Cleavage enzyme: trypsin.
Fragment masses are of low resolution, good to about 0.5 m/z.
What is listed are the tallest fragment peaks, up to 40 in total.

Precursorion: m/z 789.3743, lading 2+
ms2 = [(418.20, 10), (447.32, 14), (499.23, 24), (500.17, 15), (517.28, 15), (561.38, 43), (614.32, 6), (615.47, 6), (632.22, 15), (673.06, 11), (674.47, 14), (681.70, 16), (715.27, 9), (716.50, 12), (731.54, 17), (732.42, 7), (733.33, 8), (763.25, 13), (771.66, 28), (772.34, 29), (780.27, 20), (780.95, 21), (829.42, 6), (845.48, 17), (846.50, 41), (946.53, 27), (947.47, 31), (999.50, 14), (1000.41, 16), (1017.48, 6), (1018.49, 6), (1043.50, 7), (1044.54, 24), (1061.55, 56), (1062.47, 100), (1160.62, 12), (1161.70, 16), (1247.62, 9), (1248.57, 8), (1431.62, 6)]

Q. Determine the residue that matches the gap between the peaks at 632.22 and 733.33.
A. Gap: 101.11 | Match: threonine (T) | Residue mass: 101.05

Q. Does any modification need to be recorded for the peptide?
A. No, there is none to report.

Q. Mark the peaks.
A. 418.20: b4 | 447.32: y4 | 499.23: b5-H2O | 517.28: b5 | 561.38: y5 | 614.32: b6-H2O | 632.22: b6 | 674.47: y6 | 681.70: y13++ | 715.27: b7-H2O | 731.54: y7 | 732.42: y7 iso1 | 733.33: b7 | 780.27: precursor-H2O++ | 829.42: b8-H2O | 845.48: y8 | 946.53: y9 | 999.50: b10-H2O | 1000.41: b10-NH3 | 1017.48: b10 | 1043.50: y10-H2O | 1044.54: y10-NH3 | 1061.55: y10 | 1160.62: y11 | 1247.62: y12 | 1248.57: y12 iso1 | 1431.62: b14

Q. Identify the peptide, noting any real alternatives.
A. TDNSVDTNGINSNVK [firm]

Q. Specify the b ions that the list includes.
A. b4, b5, b6, b7, b10 and b14.

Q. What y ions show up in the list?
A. y4, y5, y6, y7, y8, y9, y10, y11, y12 and y13.

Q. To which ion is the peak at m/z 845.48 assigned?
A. m/z 845.48 = y8; the last 8 residues (NGINSNVK), charge 1+.

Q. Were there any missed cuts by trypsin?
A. No missed sites.